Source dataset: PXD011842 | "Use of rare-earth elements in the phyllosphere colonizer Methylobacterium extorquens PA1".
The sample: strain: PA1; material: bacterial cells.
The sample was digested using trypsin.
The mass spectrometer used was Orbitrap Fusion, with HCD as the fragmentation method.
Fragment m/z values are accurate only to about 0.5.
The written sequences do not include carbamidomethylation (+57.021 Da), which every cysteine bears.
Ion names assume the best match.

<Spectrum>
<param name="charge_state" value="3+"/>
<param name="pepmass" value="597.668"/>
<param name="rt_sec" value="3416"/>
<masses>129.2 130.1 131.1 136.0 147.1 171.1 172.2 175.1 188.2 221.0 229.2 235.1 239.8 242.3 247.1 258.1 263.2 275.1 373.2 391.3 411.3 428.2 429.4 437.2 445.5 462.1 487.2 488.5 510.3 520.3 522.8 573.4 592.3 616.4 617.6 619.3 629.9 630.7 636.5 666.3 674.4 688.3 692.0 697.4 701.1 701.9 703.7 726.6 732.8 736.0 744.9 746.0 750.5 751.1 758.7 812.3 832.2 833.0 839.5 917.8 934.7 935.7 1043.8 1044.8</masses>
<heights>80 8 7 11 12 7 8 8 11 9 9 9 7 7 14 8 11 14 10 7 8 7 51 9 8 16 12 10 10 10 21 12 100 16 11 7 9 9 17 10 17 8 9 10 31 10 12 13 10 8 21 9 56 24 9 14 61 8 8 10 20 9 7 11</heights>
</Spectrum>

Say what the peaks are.
mz,ion
129.2,y1-H2O
147.1,y1 or b2²⁺
391.3,b3
429.4,y7²⁺
487.2,y8²⁺
488.5,y4
520.3,b4
522.8,y9²⁺
616.4,y5
619.3,b5
636.5,y11²⁺
701.1,y12²⁺
726.6,y6-H2O
750.5,y13²⁺
758.7,b13²⁺
832.2,y14²⁺
934.7,b8
935.7,b8 M+1
1043.8,y9

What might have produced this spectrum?
KYVEVEADLKQVLEK
Posterior probability: 99%